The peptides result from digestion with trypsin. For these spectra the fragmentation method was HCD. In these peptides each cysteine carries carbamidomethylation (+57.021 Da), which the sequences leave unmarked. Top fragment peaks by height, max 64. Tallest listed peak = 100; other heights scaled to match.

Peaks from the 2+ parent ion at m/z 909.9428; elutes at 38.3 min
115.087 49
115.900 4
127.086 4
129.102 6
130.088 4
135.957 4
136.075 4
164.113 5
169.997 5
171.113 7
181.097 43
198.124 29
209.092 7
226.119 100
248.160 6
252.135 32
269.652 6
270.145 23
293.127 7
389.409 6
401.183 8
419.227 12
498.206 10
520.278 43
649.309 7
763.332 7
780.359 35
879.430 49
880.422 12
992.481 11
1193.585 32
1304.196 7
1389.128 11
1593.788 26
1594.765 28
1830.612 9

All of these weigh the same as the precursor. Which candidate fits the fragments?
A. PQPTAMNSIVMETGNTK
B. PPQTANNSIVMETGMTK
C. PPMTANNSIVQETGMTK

Candidate A, PQPTAMNSIVMETGNTK.

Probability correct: 99%
Identified fragments: 248.160 is y2; 419.227 is y4; 520.278 is y5; 649.309 is y6; 780.359 is y7; 879.430 is y8; 1193.585 is y11; 1593.788 is y15; 226.119 is b2; 129.102 is y1-18; 130.088 is y1-17; 763.332 is y7-17; 209.092 is b2-17; 198.124 is a2; 252.135 is internal-PTA-18; 270.145 is internal-PTA